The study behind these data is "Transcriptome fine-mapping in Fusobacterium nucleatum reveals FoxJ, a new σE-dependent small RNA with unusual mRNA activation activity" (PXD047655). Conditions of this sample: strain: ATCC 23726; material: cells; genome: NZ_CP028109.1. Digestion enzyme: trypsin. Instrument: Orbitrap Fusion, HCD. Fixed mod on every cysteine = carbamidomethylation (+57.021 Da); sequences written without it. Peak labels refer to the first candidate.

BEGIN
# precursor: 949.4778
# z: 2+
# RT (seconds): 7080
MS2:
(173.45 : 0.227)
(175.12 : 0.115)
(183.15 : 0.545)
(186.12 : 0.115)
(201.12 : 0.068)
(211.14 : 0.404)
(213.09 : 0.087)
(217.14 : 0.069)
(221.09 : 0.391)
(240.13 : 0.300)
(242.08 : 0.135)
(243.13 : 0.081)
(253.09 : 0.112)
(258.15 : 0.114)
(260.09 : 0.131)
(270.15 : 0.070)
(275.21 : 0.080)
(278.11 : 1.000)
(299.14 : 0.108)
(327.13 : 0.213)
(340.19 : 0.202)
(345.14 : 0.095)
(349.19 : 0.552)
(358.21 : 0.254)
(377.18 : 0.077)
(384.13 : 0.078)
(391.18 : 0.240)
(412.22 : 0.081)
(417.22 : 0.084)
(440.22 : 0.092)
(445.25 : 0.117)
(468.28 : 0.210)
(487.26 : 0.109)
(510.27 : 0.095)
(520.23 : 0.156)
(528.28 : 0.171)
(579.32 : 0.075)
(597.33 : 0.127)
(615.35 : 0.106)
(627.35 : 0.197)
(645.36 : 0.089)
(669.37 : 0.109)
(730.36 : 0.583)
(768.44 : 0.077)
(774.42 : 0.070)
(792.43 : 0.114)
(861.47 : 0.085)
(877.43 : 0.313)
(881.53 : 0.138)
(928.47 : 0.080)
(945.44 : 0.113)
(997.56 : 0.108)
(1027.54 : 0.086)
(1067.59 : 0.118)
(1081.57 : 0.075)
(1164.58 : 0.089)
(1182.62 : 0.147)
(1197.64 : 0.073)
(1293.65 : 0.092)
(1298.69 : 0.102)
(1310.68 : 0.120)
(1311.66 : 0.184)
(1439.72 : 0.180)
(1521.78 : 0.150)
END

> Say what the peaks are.
ion	m/z
y3 +KED	391.18
y4 +E	520.23
y6 +PI	730.36
y7 +F	877.43
y10 +STV	1164.58
y11 +F	1311.66
y13 +PI	1521.78
b2 +YG	221.09
b3 +G	278.11
b4 +V	377.18
y11-H2O	1293.65
a4	349.19
int(PIE)	340.19
int(PIF)	358.21
int(PIFS)	445.25
int(PIEK)	468.28
int(FPIE)	487.26
int(PIEKE)	597.33
int(PIFSTV)	645.36

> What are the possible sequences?
YGGVPIFSTVFPIEKED
Estimated probability: 0.90

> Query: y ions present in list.
y3, y4, y6, y7, y10, y11 and y13.

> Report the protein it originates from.
ATPase AAA-type core domain-containing protein (HMPREF0397_1667, D5REN2), residues 446 to 462.

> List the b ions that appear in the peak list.
b2, b3 and b4.

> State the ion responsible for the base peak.
The peak at m/z 278.11 is the ion b3, which here means the first 3 residues (YGG), charge 1+.